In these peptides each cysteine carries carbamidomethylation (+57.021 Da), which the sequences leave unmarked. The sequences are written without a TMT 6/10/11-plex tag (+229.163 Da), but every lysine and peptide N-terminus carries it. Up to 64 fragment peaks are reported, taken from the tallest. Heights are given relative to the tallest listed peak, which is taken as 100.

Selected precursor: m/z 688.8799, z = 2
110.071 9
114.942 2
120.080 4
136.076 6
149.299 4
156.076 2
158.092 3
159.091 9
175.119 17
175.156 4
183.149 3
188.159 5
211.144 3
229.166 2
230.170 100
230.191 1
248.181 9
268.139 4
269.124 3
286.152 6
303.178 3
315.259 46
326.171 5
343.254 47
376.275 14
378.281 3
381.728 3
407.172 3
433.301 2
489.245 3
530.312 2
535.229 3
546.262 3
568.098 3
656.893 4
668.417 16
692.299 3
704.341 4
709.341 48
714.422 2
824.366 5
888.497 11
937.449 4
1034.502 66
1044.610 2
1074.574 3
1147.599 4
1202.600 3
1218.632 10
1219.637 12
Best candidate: IPLDYGWQR, probability 99%
Error: +0.1 ppm
Share of listed intensity explained: 76%
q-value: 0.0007
Protein match: Bromodomain adjacent to zinc finger domain protein 2B (Baz2b, A2AUY4)
Protein positions: 698-706
Observed mass: 1375.745 Da
Residues the ladder does not order: Y5-G6
Explained peaks: {"immonium Y": 136.076, "y1-NH3": 158.092, "immonium W": 159.091, "y1": 175.119, "internal PL-CO": 183.149, "internal PL": 211.144, "cleaved tag": 230.170, "y2-NH3": 286.152, "y2": 303.178, "a1": 315.259, "internal PLD": 326.171, "b1": 343.254, "internal YGW": 407.172, "internal YGWQ": 535.229, "b4": 668.417, "y5": 709.341, "y6": 824.366, "b6": 888.497, "y7": 937.449, "y8": 1034.502, "b7": 1074.574}

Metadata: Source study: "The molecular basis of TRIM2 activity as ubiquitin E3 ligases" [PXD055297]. Organisms in this study: Homo sapiens and Mus musculus. Recorded for this sample: method: TMT isobaric labelling, high pH reversed-phase fractionation, nanoLC-MS/MS DDA; fraction: fraction 3. Digestion enzyme: trypsin. Fragmentation mode: HCD.